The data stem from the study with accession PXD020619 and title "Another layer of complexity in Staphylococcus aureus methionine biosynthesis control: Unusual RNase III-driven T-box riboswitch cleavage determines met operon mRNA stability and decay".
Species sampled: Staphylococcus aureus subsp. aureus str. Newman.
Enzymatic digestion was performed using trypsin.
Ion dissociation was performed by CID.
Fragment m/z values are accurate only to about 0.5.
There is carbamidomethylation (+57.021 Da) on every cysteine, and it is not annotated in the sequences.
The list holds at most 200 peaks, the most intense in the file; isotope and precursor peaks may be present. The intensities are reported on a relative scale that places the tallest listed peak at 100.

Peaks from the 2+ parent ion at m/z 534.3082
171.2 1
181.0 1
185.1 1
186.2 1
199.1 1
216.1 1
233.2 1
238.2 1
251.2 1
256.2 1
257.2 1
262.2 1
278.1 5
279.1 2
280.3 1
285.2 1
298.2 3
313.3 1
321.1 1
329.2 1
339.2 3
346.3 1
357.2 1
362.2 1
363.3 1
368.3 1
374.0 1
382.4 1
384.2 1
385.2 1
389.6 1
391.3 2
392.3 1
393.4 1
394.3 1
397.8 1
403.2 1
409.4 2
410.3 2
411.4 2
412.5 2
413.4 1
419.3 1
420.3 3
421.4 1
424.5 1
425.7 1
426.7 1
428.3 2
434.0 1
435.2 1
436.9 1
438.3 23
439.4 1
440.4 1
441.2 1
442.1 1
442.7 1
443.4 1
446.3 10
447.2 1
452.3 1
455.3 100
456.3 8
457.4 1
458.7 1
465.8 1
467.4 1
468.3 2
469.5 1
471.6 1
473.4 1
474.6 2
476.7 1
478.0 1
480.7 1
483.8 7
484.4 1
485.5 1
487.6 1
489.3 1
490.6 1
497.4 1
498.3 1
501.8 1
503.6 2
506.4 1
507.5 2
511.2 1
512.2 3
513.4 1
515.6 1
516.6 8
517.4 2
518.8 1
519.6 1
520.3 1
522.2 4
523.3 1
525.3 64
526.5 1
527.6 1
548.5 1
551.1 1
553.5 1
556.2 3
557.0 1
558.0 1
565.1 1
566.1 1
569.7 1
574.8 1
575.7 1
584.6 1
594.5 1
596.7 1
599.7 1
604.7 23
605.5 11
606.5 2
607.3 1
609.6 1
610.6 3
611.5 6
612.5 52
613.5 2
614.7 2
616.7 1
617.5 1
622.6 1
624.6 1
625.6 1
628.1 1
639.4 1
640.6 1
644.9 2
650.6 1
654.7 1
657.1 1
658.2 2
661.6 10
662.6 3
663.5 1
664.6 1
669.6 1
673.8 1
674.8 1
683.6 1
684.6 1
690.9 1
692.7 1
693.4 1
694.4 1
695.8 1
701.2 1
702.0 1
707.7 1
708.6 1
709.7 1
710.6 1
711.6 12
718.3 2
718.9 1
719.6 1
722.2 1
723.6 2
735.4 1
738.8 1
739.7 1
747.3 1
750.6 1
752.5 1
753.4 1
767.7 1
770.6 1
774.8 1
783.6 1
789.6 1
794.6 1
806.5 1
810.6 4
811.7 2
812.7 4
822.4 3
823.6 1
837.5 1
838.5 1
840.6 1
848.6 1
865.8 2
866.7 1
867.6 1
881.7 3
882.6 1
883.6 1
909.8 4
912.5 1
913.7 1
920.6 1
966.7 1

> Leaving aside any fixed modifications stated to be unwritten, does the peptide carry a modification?
Yes (a heavy SILAC label on R10).

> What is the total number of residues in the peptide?
10 residues long.

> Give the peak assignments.
298.2 → y2 +LR[Label:13C(6)15N(4)]
612.5 → y5 +SNL
711.6 → y6 +V
812.7 → y7 +T
909.8 → y8 +P
455.3 → y8^2
446.3 → y8-18^2
339.2 → b4-18
438.3 → b5-18
428.3 → a5
439.4 → b5-18 iso1
613.5 → y5 iso1

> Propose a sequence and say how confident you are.
TGPTVSNLLR[Label:13C(6)15N(4)]
How sure: 0.99

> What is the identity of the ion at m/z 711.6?
The ion y6 accounts for m/z 711.6: the last 6 residues (VSNLLR), charge 1+.